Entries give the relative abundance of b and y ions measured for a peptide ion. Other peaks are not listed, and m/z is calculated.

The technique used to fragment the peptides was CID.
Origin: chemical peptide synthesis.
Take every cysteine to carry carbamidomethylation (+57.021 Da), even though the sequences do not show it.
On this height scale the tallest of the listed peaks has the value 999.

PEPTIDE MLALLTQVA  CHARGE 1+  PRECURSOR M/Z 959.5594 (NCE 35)
418.230 10 y4+
429.253 20 b4+
531.314 10 y5+
542.337 70 b5+
643.385 50 b6+
644.398 30 y6+
715.435 10 y7+
771.443 210 b7+
870.512 999 b8+

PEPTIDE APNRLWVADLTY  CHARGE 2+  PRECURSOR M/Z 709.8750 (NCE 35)
283.129 150 y2+
396.213 40 y3+
419.240 10 b7++
439.241 50 b4+
454.759 20 b8++
511.240 50 y4+
512.272 160 b9++
552.325 120 b5+
568.809 280 y9++
582.277 120 y5+
619.338 999 b11++
625.830 10 y10++
674.356 30 y11++
681.345 250 y6+
738.405 270 b6+
837.473 420 b7+
867.425 70 y7+
908.510 310 b8+
980.509 10 y8+
1023.537 190 b9+
1136.610 350 y9+
1237.669 30 b11+

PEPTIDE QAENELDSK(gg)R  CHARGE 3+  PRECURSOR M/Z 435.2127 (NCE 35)
175.119 60 y1+
200.103 10 b2+
209.132 20 y2++
252.648 200 y3++
310.162 539 y4++
329.146 20 b3+
366.704 559 y5++
417.257 120 y2+
488.246 340 y7++
504.289 310 y3+
552.768 180 y8++
572.231 230 b5+
588.286 40 y9++
619.316 999 y4+
685.315 20 b6+
732.400 70 y5+
800.342 10 b7+

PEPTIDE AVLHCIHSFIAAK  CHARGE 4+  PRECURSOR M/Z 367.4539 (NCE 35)
171.113 40 b2+
289.187 40 y3+
395.206 20 y10+++
402.271 20 y4+
432.901 999 y11+++
459.734 10 b8++
465.924 130 y12+++
523.776 30 y9++
533.269 20 b9++
589.811 10 b10++